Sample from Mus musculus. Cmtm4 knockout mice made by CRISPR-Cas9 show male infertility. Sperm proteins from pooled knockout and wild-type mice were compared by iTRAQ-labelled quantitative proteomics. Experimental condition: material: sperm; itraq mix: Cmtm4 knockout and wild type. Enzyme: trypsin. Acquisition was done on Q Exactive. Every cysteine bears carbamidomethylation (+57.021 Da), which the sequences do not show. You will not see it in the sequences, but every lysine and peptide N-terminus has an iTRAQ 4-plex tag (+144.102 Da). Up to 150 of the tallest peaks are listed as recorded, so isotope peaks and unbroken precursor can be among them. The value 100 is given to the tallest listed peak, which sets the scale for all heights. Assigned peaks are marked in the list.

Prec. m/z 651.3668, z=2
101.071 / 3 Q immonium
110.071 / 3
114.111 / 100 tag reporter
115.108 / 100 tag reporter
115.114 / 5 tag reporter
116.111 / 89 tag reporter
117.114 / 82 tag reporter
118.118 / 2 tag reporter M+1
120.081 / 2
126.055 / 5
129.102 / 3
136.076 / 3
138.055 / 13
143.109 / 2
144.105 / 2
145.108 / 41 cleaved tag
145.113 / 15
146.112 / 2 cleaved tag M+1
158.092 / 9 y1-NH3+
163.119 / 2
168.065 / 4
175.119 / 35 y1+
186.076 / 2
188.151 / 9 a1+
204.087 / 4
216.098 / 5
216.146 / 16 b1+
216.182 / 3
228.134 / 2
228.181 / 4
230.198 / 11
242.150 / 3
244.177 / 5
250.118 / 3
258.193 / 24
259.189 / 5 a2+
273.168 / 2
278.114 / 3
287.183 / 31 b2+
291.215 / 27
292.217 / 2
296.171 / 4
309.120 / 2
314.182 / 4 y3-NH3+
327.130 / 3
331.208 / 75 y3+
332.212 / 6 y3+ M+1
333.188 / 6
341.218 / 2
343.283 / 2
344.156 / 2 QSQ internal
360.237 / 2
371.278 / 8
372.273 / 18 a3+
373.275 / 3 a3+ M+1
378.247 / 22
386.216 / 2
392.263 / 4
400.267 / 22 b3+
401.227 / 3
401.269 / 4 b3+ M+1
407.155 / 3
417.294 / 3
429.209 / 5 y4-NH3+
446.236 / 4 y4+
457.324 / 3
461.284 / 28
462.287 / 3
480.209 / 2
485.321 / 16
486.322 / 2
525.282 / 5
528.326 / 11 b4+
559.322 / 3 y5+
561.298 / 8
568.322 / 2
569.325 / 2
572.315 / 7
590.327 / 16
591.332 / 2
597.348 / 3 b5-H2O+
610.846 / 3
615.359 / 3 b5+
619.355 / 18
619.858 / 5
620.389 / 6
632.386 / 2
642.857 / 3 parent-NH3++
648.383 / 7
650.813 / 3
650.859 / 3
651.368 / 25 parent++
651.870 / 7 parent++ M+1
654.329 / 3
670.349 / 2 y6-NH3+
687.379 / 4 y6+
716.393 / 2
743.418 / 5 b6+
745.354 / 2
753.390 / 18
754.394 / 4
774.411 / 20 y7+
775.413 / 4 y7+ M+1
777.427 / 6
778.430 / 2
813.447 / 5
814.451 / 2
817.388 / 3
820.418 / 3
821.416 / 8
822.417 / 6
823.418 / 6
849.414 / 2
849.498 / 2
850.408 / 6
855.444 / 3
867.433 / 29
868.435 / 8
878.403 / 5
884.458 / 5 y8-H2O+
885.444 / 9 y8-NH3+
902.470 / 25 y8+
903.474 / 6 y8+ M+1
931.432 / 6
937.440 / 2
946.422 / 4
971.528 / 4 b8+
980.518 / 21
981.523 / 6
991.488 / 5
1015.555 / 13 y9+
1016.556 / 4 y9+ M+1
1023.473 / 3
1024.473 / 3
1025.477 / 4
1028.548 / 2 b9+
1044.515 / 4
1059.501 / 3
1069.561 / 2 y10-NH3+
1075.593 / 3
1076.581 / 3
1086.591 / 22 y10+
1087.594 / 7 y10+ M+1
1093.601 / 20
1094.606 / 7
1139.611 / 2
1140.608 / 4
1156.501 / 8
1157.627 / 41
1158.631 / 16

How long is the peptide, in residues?
It contains 11 residues.

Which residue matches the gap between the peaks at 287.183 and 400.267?
The residue matching the gap of 113.084 is leucine or isoleucine (L/I), residue mass 113.084.

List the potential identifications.
AAIQSQLDGVR
Match confidence: firm

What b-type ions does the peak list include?
b1, b2, b3, b4, b5, b6, b8 and b9.

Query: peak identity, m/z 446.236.
For m/z 446.236, the assignment is y4+: the last 4 residues (DGVR), charge 1+.

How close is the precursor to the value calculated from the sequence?
Calc. m/z 651.3683, error -2.3 ppm.